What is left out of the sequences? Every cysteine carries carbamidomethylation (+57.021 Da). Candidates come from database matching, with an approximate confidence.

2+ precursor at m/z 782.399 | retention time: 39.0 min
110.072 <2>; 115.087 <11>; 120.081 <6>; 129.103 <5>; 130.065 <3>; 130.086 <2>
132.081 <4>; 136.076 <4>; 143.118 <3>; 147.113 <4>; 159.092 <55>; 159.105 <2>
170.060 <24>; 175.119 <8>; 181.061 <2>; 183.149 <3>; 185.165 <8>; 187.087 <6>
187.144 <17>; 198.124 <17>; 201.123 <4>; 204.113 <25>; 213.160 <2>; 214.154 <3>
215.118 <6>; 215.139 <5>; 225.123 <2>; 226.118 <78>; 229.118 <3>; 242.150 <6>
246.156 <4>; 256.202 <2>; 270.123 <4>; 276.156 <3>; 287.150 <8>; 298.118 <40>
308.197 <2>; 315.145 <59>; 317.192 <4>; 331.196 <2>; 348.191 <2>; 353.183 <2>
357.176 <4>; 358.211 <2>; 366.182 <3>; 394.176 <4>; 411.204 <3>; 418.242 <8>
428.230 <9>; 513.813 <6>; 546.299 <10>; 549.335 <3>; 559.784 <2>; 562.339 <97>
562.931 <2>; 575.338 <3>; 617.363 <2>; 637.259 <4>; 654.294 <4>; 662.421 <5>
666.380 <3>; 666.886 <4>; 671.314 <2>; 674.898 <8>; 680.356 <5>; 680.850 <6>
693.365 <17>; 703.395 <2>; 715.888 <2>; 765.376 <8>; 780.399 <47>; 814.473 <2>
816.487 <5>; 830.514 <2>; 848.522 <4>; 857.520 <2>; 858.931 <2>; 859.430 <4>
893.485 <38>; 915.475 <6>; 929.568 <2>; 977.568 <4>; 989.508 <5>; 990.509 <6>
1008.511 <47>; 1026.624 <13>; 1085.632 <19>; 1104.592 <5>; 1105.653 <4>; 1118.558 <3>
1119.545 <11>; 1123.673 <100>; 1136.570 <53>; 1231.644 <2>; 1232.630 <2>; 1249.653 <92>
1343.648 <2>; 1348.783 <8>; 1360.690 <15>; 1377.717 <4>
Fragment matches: y1 +R = 175.12 | y2 +A = 246.16 | y3 +A = 317.19 | y4 +T = 418.24 | y5 +Q = 546.30 | y6 +F = 693.37 | y7 +S = 780.40 | y8 +L = 893.49 | y9 +D = 1008.51 | y10 +Q = 1136.57 | y11 +L = 1249.65 | y12 +Q = 1377.72 | b2 +WQ = 315.15 | b3 +L = 428.23 | b5 +QD = 671.31 | y9-18 = 990.51 | y10-18 = 1118.56 | y10-17 = 1119.55 | y10-18^2 = 559.78 | y11-18 = 1231.64 | y11-17 = 1232.63 | y12-17 = 1360.69 | y12-18^2 = 680.36 | y12-17^2 = 680.85 | b2-17 = 298.12 | b3-17 = 411.20 | b5-17 = 654.29 | a2 = 287.15 | internal-LS = 201.12 | internal-QL-28 = 214.15 | internal-DL = 229.12 | internal-QL = 242.15 | internal-LSF = 348.19 | internal-LQD = 357.18 | imm F = 120.08 | imm W = 159.09
Candidate: WQLQDLSFQTAAR
Probability: 99%
Elemental formula: C70H106N20O21; Bond coverage: 12 of 12; Protein match: UDP-glucose:glycoprotein glucosyltransferase 1 (UGGT1, Q9NYU2); Organism: Homo sapiens; Observed mass: 1562.783 Da
Probably co-isolated: TIPQPPILQLSVEK (2+, m/z 781.96): y1 = 147.11 | b2 = 215.14 | y2 = 276.16 | y5 = 575.34 | y6 = 703.40 | y7 = 816.49 | y8 = 929.57 | y9 = 1026.62 | y10 = 1123.67 | y12 = 1348.78

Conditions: Sample organism: Homo sapiens. Conditions of this sample: run type: fraction series; strain: Hep3B; material: cells; health: hepatocellular carcinoma; method: Q Exactive, data-dependent LC-MS/MS; fraction: fraction 13. The method of fragmentation was HCD.